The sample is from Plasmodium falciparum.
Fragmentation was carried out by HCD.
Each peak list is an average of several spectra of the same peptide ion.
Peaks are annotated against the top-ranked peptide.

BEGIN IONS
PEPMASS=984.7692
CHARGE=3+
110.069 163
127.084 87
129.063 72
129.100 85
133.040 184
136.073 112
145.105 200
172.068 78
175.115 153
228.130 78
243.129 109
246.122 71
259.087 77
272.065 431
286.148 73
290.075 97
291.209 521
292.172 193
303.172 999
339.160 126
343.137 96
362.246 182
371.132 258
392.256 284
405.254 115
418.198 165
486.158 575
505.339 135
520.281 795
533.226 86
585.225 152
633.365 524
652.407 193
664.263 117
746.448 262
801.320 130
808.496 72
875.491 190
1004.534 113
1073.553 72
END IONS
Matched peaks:
175.12,y1
303.17,y2
418.20,y3
533.23,y4
664.26,y5
801.32,y6
292.17,b1
405.25,b2
520.28,b3
633.37,b4
746.45,b5
875.49,b6
1004.53,b7
286.15,y2-NH3
243.13,internal-LE
259.09,internal-EE
272.07,internal-EC(cam)-H2O
290.08,internal-EC(cam)
110.07,immonium H
133.04,immonium C(cam)
145.11,cleaved tag
Interpretation: (itraq4)-FIDLLEEC(cam)ILENDNC(cam)EHMDDQR
Certainty: 99%
Chemical formula: C119[13C]3H190N33[15N]O45S3
Explained intensity: 61%
Bonds covered: 13 of 21